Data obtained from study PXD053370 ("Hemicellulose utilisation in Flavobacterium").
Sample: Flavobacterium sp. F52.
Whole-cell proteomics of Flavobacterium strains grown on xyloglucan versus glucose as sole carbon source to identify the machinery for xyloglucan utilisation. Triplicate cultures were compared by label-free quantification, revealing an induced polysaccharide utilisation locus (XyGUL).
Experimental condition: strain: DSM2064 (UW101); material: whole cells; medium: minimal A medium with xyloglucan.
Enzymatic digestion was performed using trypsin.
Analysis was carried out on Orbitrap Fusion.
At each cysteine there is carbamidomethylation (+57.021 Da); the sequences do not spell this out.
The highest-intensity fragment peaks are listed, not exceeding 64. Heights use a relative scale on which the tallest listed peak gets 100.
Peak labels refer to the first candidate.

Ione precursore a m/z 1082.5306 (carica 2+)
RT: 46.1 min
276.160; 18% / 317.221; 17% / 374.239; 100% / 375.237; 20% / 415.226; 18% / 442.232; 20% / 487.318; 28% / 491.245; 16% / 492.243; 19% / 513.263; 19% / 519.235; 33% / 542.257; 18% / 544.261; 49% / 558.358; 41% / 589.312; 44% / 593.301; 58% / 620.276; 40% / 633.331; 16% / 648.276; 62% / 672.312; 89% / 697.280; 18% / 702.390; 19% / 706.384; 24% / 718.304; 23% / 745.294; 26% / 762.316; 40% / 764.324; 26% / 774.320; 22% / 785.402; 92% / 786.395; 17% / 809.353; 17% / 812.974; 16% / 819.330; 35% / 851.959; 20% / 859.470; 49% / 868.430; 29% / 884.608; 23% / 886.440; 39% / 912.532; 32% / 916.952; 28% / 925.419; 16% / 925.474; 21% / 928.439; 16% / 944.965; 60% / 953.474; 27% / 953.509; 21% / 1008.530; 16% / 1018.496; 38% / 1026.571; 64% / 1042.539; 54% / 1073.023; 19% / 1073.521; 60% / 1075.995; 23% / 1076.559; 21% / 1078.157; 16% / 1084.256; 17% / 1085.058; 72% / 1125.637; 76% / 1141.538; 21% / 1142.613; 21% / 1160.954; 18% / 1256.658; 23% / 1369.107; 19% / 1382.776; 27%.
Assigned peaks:
317.221	y3
374.239	y4
487.318	y5
519.235	b5
558.358	y6
620.276	a6
648.276	b6
745.294	b7-NH3
762.316	b7
819.330	b8
859.470	y8
944.965	y17++
1018.496	y18++
1073.521	parent-H2O++
Likeliest peptide: AGFGWENGPFEIWDAIGVAK
P(correct): 99%
Elemental formula: C103H142N24O28
Calculated mass: 2163.0425 Da
Error: +1.9 ppm
Share of listed intensity explained: 30%
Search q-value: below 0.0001
Neutral mass: 2163.047 Da